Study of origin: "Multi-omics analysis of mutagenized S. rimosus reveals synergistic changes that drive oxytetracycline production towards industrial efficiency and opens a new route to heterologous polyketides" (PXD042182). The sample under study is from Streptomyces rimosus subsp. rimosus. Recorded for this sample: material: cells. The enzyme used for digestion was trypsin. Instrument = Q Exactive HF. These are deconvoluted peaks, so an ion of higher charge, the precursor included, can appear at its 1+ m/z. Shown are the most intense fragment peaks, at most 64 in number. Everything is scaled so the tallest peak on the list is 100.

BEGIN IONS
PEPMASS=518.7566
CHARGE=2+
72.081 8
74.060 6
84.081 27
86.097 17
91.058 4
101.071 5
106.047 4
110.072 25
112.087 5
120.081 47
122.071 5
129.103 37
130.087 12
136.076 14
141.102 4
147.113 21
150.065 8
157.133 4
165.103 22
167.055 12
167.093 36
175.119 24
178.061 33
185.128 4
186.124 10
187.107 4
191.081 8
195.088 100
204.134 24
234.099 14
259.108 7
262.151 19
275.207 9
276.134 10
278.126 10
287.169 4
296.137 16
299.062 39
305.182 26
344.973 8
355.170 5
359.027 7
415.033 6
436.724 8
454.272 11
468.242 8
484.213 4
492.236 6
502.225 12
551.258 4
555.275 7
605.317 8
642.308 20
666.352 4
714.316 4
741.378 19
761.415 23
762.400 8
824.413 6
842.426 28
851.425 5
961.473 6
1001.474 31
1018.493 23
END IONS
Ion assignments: 147.113 y1; 204.134 y2; 305.182 y3; 468.242 y4; 555.275 y5; 642.308 y6; 741.378 y7; 842.426 y8; 195.088 b2; 296.137 b3; 129.103 y1-H2O; 130.087 y1-NH3; 186.124 y2-H2O; 187.107 y2-NH3; 287.169 y3-H2O; 824.413 y8-H2O; 961.473 y9-H2O; 278.126 b3-H2O; 551.258 b6-H2O; 276.134 b6-H2O^2+; 714.316 b7-H2O; 167.093 a2; 72.081 imm V; 74.060 imm T; 84.081 imm K-NH3; 110.072 imm H; 136.076 imm Y
Best hit: GHTVSSYTGK, probability 99%
Modified residues: none | Error: +0.1 ppm